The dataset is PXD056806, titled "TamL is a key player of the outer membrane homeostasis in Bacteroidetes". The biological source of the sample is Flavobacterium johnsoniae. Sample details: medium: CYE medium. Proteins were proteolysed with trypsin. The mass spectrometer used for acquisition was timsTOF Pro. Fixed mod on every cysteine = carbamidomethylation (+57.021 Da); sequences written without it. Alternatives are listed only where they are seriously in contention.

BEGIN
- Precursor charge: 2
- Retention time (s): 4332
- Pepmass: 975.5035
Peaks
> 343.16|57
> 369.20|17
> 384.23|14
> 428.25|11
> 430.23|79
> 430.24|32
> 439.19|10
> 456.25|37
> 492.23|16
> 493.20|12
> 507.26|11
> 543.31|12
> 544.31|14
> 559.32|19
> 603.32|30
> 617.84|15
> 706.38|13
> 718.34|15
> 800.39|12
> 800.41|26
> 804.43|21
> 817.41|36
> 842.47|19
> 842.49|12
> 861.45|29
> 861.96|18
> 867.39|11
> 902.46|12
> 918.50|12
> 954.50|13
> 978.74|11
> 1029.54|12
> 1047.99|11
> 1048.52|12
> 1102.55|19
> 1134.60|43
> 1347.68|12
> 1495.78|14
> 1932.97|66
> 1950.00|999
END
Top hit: DINLFDVYQGNKLPEGK
Assignment confidence: 99%
Modified residues: none
Molecular formula: C88H136N22O28
Precursor mass error: +1.5 ppm
Matched intensity: 77%
Backbone bonds with an ion: 10 of 16
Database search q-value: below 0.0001
Protein: Phenylalanine--tRNA ligase beta subunit (pheT, A0A1M5SIL1)
Protein's organism: Flavobacterium johnsoniae
Residues the ladder does not order: D1-I2, Y8-Q9, G10-K12, P14-G16
Assignments: b3 = 343.16, a4 = 428.25, y4 = 430.23, b4 = 456.25, y5 = 543.31, b5 = 603.32, b6 = 718.34, b7-NH3 = 800.39, b14-H2O^2+ = 800.41, y14^2+ = 804.43, b7 = 817.41, y8 = 842.47, y15^2+ = 861.45, b16^2+ = 902.46, y12 = 1347.68, precursor = 1950.00